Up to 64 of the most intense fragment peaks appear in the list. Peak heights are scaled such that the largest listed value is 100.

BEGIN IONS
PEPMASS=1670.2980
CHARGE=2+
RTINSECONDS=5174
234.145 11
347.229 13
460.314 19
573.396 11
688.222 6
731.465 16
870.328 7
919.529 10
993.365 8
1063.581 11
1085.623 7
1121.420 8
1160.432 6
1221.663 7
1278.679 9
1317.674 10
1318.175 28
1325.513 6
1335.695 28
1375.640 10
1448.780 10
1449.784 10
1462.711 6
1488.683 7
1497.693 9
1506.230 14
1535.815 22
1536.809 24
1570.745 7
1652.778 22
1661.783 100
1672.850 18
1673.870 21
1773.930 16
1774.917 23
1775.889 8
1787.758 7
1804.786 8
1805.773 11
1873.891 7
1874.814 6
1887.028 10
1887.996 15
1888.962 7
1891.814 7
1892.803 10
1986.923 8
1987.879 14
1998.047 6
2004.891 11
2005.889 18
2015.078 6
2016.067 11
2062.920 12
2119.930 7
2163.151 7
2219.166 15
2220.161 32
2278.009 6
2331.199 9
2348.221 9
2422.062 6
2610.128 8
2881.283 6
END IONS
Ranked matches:
1) EAESC[Propionamide]DC[Propionamide]LQGFQLTHSLGGGTGSGMGTLLISK | 75%
2) EAESC[Propionamide]DC[Propionamide]LQGFQLTHSLGGGTGSGMGTLLLSK | 25%
Fragment matches for the first candidate:
234.145,y2+
347.229,y3+
460.314,y4+
573.396,y5+
688.222,b6-H2O+
731.465,y7+
919.529,y9+
993.365,b8+
1063.581,y11+
1121.420,b9+
1160.432,b10-H2O+
1221.663,y13+
1278.679,y14+
1317.674,y26++
1318.175,y26++ isotope
1325.513,b11+
1335.695,y15+
1448.780,y16+
1449.784,y16+ isotope
1488.683,b29-NH3++
1535.815,y17+
1536.809,y17+ isotope
1661.783,p-NH3++
1672.850,y18+
1773.930,y19+
1787.758,b15-NH3+
1804.786,b15+
1887.028,y20+
1891.814,b16+
1892.803,b16+ isotope
1987.879,b17-NH3+
1998.047,y21-NH3+
2004.891,b17+
2005.889,b17+ isotope
2015.078,y21+
2016.067,y21+ isotope
2219.166,y23+
2220.161,y23+ isotope

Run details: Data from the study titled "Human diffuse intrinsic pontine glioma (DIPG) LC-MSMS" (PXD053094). This one is from Homo sapiens. Digest: trypsin. Acquired on Q Exactive HF with HCD.